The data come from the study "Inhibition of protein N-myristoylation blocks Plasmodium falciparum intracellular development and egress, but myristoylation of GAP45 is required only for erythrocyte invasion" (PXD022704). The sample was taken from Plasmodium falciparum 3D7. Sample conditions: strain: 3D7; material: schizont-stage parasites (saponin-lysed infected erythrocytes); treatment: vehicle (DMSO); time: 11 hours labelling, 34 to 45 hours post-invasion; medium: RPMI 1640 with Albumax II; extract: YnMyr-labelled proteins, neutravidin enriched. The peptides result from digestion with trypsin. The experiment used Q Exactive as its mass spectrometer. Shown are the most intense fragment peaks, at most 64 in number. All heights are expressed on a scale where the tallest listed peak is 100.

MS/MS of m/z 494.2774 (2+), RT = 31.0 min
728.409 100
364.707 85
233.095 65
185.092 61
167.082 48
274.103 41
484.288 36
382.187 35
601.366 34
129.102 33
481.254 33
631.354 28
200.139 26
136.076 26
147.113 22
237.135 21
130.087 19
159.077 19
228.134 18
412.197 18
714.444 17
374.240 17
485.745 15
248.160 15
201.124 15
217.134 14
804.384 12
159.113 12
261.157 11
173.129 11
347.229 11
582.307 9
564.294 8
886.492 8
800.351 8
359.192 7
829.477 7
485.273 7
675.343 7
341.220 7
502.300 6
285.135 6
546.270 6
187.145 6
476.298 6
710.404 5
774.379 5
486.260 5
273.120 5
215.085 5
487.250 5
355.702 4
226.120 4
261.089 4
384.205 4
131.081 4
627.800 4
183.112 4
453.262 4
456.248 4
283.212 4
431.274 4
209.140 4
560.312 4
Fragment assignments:
147.11	y1 +K
261.16	y2 +N
374.24	y3 +I
502.30	y4 +Q
601.37	y5 +V
714.44	y6 +I
829.48	y7 +D
886.49	y8 +G
159.08	b2 +TG
274.10	b3 +D
486.26	b5 +IV
129.10	y1-H2O
130.09	y1-NH3
484.29	y4-H2O
131.08	a2
485.27	precursor-H2O^2+
Candidates, best first:
  TGDIVQINK - confident
Formula: C42H74N12O15; Backbone bonds with an ion: 8 of 8; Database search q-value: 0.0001; Order taken from the database: none
Further peaks fit a co-eluting peptide: NLYSTVEDEQRK, 3+, precursor 494.58. Ions: b2 228.13, y3 431.27, y4 560.31, y5 675.34, y6 804.38